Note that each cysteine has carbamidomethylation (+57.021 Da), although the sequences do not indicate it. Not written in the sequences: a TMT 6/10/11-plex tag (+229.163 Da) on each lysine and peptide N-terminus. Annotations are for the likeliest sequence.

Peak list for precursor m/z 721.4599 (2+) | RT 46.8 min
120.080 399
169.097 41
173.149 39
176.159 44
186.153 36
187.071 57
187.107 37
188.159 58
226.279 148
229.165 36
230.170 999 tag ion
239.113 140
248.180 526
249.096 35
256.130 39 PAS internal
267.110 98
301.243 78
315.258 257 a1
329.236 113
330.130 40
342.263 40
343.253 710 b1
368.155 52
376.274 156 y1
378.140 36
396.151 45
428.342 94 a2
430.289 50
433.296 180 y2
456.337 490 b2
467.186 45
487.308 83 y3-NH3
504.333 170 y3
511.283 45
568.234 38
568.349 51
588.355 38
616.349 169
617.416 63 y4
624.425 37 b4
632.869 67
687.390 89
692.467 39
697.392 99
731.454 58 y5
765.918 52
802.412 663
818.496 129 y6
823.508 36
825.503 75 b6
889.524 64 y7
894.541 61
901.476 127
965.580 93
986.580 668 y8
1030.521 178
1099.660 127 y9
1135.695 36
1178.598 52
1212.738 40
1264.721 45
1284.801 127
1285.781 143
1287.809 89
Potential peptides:
* LLPASNLAGK (confident, 99%)
Modified residues: only the fixed ones | Calculated monoisotopic mass: 1440.9070 Da | Mass error: -1.2 ppm | Share of listed intensity explained: 49% | Protein: Isoform 2 of Ribonucleoprotein PTB-binding 1 (RAVER1, Q8IY67-2) | Location: 515-524 | Precursor neutral mass: 1440.905 Da | Peptide ends: one end was not made by the enzyme | Residues whose order the peaks leave open: none

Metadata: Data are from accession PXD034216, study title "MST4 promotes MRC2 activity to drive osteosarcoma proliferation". The sample was obtained from Homo sapiens. Sample details: strain: SaOS-2; material: osteosarcoma cells; tmt mix: MST4 overexpression and empty vector control, three replicates each. Cleavage enzyme: trypsin. Note that the data were acquired on Orbitrap Fusion with HCD fragmentation.